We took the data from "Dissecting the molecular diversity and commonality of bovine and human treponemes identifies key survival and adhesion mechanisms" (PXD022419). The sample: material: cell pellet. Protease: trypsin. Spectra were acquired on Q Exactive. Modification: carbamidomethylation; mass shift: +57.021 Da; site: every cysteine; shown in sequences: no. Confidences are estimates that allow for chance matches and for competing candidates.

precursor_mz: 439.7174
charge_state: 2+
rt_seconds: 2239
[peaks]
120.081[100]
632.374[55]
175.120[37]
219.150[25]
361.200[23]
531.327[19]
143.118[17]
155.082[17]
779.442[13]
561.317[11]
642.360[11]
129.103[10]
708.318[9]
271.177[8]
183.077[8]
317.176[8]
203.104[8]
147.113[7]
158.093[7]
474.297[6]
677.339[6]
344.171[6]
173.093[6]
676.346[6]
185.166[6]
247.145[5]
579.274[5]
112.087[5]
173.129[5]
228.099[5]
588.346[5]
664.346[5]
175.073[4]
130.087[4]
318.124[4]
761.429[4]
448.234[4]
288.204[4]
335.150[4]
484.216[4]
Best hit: GLEMICR
How sure: near certain
PTMs: only the fixed ones | Molecular formula: C35H63N11O11S2 | Intensity explained: 18% | Backbone bonds with an ion: 5 of 6 | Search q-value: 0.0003 | Observed mass: 877.420 Da
Fragment annotation:
ion	m/z
y1+	175.120
y2+	335.150
y3+	448.234
y4+	579.274
y5+	708.318
y1-NH3+	158.093
y2-NH3+	318.124
a2+	143.118
immonium R-NH3	112.087